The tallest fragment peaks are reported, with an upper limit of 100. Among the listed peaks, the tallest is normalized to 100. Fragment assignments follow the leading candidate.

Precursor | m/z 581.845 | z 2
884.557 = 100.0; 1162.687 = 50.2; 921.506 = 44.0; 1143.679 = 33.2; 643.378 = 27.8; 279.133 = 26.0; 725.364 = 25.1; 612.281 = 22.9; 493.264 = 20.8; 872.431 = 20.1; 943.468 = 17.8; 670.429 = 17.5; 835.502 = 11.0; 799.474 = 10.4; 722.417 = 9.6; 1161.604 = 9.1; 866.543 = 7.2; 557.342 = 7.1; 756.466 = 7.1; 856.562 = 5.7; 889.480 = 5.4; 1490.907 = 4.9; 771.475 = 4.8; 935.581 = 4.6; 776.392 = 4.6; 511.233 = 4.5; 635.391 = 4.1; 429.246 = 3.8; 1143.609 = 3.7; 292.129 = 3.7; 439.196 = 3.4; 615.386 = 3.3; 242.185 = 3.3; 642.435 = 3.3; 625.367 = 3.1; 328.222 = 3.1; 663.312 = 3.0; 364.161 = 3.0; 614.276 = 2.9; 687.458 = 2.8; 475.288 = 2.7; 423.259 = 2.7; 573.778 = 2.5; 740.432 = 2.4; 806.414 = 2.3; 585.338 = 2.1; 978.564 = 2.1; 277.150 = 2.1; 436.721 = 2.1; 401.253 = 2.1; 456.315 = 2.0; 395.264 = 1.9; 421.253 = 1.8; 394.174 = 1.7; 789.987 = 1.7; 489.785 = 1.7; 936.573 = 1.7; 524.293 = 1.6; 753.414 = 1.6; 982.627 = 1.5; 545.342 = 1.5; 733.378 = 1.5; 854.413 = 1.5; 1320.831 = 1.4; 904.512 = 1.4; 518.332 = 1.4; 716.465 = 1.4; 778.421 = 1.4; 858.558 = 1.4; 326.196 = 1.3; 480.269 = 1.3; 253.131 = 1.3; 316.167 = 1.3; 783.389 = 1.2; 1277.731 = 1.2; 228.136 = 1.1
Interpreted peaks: {"b2": 242.185, "y2": 279.133, "internal PAF": 316.167, "internal PAFI": 429.246, "internal FIK(hib)": 475.288, "y3": 493.264, "b5": 557.342, "a6": 642.435, "internal PAFIK(hib)": 643.378, "b6": 670.429, "internal PAFIK(hib)P": 740.432, "y5": 753.414, "a7": 856.562, "b7-18": 866.543, "b7": 884.557, "y7": 921.506, "parent": 1162.687}
Plausible peptides: {"LKPAFIK(hib)PY": "good"}
PTMs: hydroxyisobutyrylation on K7; Elemental formula: C59H91N11O13; Calculated mass: 1161.6798 Da; Explained intensity: 53%; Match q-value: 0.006; Source protein: Trifunctional enzyme subunit beta, mitochondrial (Hadhb, Q99JY0); Organism: Mus musculus

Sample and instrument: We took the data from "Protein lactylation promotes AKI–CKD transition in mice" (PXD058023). Sample source (organism): Mus musculus. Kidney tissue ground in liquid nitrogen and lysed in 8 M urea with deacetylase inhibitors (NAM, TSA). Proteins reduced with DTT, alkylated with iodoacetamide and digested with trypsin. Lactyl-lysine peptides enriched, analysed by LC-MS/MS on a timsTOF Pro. Proteins were proteolysed with trypsin. Data acquired on timsTOF Pro. Fragment m/z values are singly charged equivalents where a charge could be assigned, and as recorded otherwise.